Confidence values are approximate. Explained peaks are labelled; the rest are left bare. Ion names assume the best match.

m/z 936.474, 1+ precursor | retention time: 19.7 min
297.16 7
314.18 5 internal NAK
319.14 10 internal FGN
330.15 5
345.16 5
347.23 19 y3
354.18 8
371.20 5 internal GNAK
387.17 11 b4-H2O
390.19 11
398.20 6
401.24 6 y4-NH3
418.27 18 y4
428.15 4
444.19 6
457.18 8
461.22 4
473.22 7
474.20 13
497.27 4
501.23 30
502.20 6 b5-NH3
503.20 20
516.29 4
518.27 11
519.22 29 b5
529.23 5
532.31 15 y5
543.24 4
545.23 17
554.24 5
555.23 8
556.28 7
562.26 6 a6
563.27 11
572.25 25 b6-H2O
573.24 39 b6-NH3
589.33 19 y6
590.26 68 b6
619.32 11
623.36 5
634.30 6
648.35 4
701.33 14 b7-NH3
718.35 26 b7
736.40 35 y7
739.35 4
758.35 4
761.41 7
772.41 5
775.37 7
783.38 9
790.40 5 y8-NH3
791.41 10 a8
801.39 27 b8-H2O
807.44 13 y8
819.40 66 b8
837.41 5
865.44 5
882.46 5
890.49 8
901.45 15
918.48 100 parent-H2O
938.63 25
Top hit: EAFGNAKTV (almost certain, 99%)
Chemical formula: C41H65N11O14
Share of listed intensity explained: 63%
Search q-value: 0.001
Observed mass: 935.467 Da
Order not fixed by the main ion series: none

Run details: Derived from Homo sapiens. Islets lysed by bead beating in IGEPAL buffer; HLA-I complexes immunoprecipitated with W6/32 beads, peptides acid-eluted, 5 kDa filtered, C18 cleaned; nanoElute Aurora C18 60 min gradient on timsTOF SCP, DDA-PASEF. Recorded for this sample: material: pancreatic islets; clinical group: non-diabetic donor; treatment: none (untreated); extract: HLA class I-bound peptides (W6/32 immunoprecipitation). Was there a digestion step? No, the peptides were measured without protease treatment. Which instrument? timsTOF SCP.